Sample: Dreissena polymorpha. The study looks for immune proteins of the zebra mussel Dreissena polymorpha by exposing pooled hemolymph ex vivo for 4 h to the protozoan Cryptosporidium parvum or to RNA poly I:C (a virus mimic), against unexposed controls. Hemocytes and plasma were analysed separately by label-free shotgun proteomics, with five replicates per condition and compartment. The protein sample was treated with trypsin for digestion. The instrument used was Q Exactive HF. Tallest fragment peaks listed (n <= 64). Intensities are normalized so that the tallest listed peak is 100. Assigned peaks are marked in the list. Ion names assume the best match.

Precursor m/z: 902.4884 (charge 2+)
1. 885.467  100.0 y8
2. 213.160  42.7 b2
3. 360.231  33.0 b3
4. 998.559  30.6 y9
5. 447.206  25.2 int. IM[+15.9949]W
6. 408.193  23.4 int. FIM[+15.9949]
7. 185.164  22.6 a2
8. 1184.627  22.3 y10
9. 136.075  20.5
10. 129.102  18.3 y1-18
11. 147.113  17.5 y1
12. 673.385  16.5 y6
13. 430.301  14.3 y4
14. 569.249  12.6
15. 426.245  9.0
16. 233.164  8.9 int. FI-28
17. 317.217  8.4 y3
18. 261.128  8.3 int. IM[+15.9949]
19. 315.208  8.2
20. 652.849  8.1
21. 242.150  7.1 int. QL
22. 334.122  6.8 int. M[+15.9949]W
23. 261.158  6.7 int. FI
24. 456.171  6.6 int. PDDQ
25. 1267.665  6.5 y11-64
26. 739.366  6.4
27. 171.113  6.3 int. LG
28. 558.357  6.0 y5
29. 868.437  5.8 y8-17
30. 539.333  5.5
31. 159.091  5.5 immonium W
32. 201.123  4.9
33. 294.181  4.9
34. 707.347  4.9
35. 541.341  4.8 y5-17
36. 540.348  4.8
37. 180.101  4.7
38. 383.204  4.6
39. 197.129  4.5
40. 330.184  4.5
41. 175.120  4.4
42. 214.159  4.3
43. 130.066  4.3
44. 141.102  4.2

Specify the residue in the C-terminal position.
Lysine (K)

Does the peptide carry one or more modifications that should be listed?
Reportable modification: yes; oxidation on M5.

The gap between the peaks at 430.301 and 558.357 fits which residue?
The observed gap, 128.056, agrees with the residue mass of glutamine (Q), 128.059.

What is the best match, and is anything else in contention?
- LVFIM[+15.9949]WLPDDQLGIK - high

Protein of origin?
ADF-H domain-containing protein (DPMN_093835, A0A9D4R2Y1), residues 102 to 116.

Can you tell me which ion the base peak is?
m/z 885.467 is labelled y8, which refers to the last 8 residues (PDDQLGIK), charge 1+.

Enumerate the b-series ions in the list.
b2 and b3.